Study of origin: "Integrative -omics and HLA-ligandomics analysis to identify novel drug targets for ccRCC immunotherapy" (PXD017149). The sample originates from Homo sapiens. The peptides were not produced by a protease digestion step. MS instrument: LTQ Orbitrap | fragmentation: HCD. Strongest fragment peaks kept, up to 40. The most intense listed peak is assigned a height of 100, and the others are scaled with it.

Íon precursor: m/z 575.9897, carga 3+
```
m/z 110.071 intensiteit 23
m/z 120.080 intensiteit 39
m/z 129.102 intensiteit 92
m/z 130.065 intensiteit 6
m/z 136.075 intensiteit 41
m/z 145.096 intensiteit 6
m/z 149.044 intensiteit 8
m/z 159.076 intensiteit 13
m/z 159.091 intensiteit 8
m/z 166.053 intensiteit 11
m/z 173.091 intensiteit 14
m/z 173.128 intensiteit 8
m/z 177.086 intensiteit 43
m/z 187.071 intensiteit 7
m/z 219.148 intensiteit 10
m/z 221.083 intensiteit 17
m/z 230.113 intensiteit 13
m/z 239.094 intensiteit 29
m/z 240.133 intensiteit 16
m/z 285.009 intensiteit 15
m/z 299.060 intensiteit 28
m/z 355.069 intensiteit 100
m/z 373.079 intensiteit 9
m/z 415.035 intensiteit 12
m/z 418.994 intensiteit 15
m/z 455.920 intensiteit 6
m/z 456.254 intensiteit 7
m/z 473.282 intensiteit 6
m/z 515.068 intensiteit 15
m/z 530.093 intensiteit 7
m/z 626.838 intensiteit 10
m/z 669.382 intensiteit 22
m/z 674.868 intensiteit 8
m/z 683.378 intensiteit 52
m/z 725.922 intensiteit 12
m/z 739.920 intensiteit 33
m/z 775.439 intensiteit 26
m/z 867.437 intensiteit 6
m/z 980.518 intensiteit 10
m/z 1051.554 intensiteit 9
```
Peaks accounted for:
120.080	F immonium
136.075	Y immonium
159.076	y2-H2O
177.086	y2
230.113	y3-H2O
240.133	b2-H2O
626.838	b10^2
674.868	b11-NH3^2
683.378	b11^2
739.920	b12^2
775.439	b13^2
What it could be:
  KEKIYSAERFLIATG | 90%
PTMs: none
Molecular formula: C79H128N20O23
Mass error: +0.7 ppm
Intensity explained: 36%
Cleavages seen: 4 of 14
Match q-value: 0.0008